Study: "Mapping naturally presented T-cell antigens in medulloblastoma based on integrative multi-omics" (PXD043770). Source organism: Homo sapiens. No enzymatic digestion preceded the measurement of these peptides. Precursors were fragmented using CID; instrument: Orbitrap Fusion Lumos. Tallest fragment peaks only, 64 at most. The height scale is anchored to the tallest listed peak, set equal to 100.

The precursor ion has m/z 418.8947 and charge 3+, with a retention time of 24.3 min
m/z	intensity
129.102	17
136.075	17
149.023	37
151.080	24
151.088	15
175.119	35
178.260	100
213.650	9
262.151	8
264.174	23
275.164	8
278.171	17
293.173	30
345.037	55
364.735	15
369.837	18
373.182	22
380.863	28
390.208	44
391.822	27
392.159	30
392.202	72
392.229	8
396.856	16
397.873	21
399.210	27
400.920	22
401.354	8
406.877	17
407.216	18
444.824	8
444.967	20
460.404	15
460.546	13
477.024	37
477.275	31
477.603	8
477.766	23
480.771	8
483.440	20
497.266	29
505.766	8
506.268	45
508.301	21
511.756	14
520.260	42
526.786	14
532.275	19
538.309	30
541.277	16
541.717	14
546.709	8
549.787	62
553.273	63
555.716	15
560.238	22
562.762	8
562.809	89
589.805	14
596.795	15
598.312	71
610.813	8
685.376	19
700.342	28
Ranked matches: {"RIREFYQSR": 0.99}
PTMs: none; Calculated monoisotopic mass: 1253.6629 Da; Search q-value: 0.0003; From protein: Polycomb group RING finger protein 1 (PCGF1, Q9BSM1); Location: 122-130; Taxon: Homo sapiens; Precursor neutral mass: 1253.662 Da; Residues the ladder does not order: I2-R3
Peaks accounted for: 553.273 (y(4)); 549.787 (y(8)^2+); 390.208 (y(3)); 175.119 (y(1)); 538.309 (b(4)-NH3); 497.266 (b(7)^2+); 700.342 (y(5)); 373.182 (y(3)-NH3); 685.376 (b(5)-NH3); 136.075 (imm(Y)); 278.171 (b(4)^2+); 541.277 (y(8)-NH3^2+); 213.650 (b(3)^2+); 262.151 (y(2))